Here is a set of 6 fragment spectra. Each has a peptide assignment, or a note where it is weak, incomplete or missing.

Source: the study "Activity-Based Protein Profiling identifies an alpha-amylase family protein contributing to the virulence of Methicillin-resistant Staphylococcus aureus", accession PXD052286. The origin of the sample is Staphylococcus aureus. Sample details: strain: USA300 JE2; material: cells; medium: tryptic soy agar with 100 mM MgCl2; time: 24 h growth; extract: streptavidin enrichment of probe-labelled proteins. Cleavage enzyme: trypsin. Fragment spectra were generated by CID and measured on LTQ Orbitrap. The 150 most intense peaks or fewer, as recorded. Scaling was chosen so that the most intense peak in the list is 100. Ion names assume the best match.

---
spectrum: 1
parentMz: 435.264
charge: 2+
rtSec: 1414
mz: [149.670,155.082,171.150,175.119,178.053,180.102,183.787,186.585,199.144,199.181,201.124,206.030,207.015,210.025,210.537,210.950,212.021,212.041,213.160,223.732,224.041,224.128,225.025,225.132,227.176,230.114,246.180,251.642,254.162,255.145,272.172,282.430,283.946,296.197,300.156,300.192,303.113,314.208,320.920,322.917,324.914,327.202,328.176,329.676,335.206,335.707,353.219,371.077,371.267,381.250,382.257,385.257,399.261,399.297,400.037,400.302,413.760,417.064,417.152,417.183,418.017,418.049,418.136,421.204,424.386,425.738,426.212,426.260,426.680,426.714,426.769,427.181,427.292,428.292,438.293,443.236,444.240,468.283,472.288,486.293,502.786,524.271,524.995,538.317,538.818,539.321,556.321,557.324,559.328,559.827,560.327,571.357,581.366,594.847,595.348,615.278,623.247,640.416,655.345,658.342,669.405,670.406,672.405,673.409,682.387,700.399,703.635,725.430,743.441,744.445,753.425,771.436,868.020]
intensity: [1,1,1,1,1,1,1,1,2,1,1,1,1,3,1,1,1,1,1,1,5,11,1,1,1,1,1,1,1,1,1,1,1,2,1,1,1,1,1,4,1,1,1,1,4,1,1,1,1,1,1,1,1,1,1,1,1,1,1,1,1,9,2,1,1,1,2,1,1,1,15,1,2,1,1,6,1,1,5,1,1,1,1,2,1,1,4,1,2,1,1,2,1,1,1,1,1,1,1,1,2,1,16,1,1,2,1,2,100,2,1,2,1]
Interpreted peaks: y2 at 230.114 | y4 at 443.236 | y5 at 556.321 | y6 at 669.405 | y6++ at 335.206 | b2 at 201.124 | b3 at 314.208 | b4 at 427.292 | b6 at 640.416 | y4-NH3 at 426.212 | b3-H2O at 296.197 | a4 at 399.297 | precursor-H2O++ at 426.260 | y6++ isotope at 335.707 | a4 isotope at 400.302 | b4 isotope at 428.292 | y4 isotope at 444.240 | y5 isotope at 557.324 | y6 isotope at 670.406
Call: LSIIGRPN
ID confidence: 85%
Modifications: none
Specificity: one end was not made by the enzyme

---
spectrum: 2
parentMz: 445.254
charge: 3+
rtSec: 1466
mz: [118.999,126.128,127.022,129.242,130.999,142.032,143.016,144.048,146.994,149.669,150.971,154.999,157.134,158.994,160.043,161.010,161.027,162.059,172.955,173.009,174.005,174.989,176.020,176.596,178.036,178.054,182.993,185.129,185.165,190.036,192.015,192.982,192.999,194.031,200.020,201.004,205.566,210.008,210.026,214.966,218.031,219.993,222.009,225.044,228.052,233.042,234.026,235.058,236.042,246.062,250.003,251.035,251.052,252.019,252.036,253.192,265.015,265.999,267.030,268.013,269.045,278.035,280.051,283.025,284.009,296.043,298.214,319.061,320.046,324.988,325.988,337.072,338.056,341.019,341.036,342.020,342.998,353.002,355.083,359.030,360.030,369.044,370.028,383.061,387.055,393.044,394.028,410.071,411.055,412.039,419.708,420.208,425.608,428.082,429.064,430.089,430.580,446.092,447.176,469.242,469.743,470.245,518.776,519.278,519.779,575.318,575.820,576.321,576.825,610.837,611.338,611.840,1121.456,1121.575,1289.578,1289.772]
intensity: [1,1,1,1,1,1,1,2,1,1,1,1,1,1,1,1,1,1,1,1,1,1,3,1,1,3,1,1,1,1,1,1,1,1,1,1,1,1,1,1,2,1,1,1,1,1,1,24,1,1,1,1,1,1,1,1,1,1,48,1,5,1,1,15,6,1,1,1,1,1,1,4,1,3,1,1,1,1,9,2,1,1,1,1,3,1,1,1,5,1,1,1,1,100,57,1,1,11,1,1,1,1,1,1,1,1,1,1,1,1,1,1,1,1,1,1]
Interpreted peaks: y7++ at 419.708 | y8++ at 469.242 | y9++ at 518.776 | y10++ at 575.318 | y11++ at 610.837 | b2 at 185.129 | b3 at 298.214 | a2 at 157.134 | y7++ isotope at 420.208 | y8++ isotope at 469.743 | y8++ 2nd isotope at 470.245 | y9++ isotope at 519.278 | y9++ 2nd isotope at 519.779 | y10++ isotope at 575.820 | y10++ 2nd isotope at 576.321 | y10++ 3rd isotope at 576.825 | y11++ isotope at 611.338 | y11++ 2nd isotope at 611.840
Call: IALVVYADGEKR
ID confidence: 40%

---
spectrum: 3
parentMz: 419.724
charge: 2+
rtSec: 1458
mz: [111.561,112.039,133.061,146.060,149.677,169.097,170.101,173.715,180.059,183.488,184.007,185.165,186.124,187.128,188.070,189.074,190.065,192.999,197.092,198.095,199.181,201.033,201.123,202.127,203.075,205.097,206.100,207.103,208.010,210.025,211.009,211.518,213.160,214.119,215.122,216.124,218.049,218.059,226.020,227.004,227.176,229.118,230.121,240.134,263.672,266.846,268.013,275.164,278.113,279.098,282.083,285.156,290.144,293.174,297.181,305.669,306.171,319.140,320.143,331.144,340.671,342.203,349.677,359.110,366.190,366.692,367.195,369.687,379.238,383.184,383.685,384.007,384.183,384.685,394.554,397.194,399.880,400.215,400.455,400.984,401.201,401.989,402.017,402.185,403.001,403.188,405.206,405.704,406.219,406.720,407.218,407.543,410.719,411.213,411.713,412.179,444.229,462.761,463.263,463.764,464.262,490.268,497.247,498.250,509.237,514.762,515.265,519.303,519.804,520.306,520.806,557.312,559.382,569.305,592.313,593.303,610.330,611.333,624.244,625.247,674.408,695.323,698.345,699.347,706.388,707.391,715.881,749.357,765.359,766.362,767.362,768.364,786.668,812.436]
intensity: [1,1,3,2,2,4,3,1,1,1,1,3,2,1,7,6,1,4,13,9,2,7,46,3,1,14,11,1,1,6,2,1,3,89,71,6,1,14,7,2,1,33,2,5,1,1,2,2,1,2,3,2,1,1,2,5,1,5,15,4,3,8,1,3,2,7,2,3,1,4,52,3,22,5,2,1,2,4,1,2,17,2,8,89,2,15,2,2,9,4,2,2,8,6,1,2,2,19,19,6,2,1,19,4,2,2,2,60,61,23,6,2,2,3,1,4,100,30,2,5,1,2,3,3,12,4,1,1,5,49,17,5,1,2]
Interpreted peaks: y1 at 133.061 | y4 at 497.247 | y5 at 610.330 | y5++ at 305.669 | b2 at 229.118 | b3 at 342.203 | b5 at 593.303 | b6 at 706.388 | a2 at 201.123 | precursor-H2O++ at 410.719 | precursor-NH3++ at 411.213 | a2 isotope at 202.127 | b2 isotope at 230.121 | y5++ isotope at 306.171 | precursor-NH3++ isotope at 411.713 | y4 isotope at 498.250 | y5 isotope at 611.333 | b6 isotope at 707.391
Call: DIINHLN
ID confidence: 55%

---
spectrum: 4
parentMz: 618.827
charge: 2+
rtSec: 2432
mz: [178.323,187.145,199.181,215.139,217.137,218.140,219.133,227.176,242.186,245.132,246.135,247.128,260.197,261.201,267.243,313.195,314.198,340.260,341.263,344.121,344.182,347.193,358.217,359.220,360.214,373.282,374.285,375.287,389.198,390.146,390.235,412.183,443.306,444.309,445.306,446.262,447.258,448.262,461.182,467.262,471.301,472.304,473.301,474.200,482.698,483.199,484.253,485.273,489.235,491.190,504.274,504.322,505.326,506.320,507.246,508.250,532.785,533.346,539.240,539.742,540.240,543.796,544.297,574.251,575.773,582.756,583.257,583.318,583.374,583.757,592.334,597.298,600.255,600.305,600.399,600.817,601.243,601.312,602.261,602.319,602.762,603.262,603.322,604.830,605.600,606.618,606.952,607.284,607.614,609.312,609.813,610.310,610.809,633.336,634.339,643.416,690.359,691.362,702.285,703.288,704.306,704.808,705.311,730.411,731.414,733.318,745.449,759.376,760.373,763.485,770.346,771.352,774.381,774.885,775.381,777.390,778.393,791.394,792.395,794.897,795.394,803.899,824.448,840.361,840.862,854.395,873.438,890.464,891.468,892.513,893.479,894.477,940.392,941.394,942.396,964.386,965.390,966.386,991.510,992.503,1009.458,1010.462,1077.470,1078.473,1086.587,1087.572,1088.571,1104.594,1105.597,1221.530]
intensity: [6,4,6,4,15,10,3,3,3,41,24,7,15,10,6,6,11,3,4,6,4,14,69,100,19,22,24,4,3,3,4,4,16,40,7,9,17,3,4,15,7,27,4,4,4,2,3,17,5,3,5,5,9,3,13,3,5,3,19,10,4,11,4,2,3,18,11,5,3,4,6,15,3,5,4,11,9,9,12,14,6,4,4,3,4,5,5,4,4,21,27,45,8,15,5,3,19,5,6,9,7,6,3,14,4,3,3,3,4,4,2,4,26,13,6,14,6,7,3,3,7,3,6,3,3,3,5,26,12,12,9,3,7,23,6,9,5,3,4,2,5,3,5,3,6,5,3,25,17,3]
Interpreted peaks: y3 at 347.193 | y4 at 446.262 | y7 at 730.411 | y8 at 893.479 | b2 at 215.139 | b3 at 344.182 | b4 at 507.246 | b7 at 791.394 | b8 at 890.464 | b9 at 991.510 | b10 at 1104.594 | y6-NH3 at 600.305 | b4-H2O at 489.235 | b5-H2O at 602.319 | b8-NH3 at 873.438 | b10-H2O at 1086.587 | b10-NH3 at 1087.572 | a2 at 187.145 | precursor-NH3++ at 610.310 | b4 isotope at 508.250 | b5-H2O isotope at 603.322 | precursor-NH3++ isotope at 610.809 | y7 isotope at 731.414 | b7 isotope at 792.395 | b8 isotope at 891.468 | y8 isotope at 894.477 | b10-NH3 isotope at 1088.571 | b10 isotope at 1105.597
Call: TLEYIGNVTIN
ID confidence: 99%
Modifications: none
Specificity: one end was not made by the enzyme

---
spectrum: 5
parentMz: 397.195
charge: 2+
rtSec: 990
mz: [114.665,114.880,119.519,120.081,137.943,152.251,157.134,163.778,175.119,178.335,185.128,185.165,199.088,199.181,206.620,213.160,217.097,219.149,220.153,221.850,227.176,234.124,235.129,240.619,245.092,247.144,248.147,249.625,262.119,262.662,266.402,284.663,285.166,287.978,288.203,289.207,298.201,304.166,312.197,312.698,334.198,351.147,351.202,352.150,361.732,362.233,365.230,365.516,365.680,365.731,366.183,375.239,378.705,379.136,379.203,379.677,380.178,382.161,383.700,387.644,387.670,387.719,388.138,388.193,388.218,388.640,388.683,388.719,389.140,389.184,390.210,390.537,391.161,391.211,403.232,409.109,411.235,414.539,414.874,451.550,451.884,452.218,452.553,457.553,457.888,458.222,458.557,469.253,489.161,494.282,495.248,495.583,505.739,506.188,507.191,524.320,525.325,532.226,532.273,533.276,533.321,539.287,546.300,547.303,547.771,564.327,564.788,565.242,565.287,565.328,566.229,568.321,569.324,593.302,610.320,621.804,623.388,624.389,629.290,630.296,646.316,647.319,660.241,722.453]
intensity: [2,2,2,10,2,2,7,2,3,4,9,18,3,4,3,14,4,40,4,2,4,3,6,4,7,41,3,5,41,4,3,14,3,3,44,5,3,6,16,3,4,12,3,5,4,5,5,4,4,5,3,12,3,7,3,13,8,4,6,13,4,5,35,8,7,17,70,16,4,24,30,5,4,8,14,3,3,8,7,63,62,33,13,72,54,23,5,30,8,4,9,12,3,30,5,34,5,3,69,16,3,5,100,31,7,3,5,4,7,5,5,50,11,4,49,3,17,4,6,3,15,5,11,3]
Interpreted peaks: y1 at 175.119 | y3 at 403.232 | y4 at 532.273 | y6 at 646.316 | b3 at 262.119 | b4 at 391.161 | y6-NH3 at 629.290 | a3 at 234.124 | precursor-H2O++ at 388.193 | precursor-NH3++ at 388.683 | Imm-F at 120.081 | precursor-NH3++ isotope at 389.184 | y4 isotope at 533.276 | y6-NH3 isotope at 630.296 | y6 isotope at 647.319
Call: FGGEVER
ID confidence: 45%

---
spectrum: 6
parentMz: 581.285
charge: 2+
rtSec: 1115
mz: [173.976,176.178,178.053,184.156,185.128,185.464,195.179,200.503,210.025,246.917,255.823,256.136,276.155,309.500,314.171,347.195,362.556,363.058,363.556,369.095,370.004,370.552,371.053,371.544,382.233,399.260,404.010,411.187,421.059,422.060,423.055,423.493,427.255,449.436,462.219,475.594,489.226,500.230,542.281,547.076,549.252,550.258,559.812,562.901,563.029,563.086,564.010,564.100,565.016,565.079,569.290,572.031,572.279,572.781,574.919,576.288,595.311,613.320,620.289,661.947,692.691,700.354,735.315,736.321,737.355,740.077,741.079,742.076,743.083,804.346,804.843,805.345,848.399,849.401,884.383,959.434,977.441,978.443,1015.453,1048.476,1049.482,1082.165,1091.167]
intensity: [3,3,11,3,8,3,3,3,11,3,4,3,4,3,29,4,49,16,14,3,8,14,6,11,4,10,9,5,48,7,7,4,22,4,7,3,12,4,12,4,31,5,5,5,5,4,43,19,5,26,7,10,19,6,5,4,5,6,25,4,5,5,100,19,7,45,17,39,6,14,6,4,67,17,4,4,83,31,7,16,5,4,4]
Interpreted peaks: y2 at 276.155 | y3 at 347.195 | y4 at 462.219 | y5 at 549.252 | y6 at 620.289 | y7 at 735.315 | y8 at 848.399 | y9 at 977.441 | y9++ at 489.226 | y10 at 1048.476 | b2 at 185.128 | b3 at 314.171 | b4 at 427.255 | b5 at 542.281 | b6 at 613.320 | b7 at 700.354 | b10 at 1015.453 | y9-H2O at 959.434 | b6-H2O at 595.311 | a4 at 399.260 | precursor-H2O++ at 572.279 | y5 isotope at 550.258 | precursor-H2O++ isotope at 572.781 | y7 isotope at 736.321 | y8 isotope at 849.401 | y9 isotope at 978.443 | y10 isotope at 1049.482
Call: IAEIDASDAEK
ID confidence: 99%
Modifications: none
Specificity: one end was not made by the enzyme